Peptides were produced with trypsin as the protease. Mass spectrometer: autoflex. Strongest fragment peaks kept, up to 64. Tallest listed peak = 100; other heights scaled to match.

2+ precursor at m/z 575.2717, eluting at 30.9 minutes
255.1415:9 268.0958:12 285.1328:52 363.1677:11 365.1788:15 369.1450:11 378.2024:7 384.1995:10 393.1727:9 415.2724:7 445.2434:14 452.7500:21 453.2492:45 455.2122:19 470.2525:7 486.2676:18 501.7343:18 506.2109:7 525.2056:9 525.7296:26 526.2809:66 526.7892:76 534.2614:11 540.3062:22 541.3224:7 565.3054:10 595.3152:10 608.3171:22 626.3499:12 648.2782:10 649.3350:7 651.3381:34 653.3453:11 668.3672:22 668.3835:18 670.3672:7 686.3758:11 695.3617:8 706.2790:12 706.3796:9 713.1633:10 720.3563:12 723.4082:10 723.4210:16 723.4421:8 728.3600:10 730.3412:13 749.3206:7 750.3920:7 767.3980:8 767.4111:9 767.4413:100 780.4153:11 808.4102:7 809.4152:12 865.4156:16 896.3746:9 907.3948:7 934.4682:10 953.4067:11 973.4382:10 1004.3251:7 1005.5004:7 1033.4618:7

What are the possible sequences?
FHVQLS(+79.97)NPK
Match probability: 0.99
Alternative assignments: nothing close

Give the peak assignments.
* 525.21 = y4
* 865.42 = y7
* 501.73 = y8^2
* 285.13 = b2
* 384.20 = b3
* 540.31 = y5-H3PO4
* 668.37 = y6-H3PO4
* 749.32 = y6-NH3
* 767.44 = y7-H3PO4
* 452.75 = y8-H3PO4^2
* 608.32 = b5-NH3
* 808.41 = b7-H3PO4
* 526.28 = parent-H3PO4^2

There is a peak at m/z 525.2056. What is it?
m/z 525.2056: y4, the last 4 residues (SNPK), charge 1+.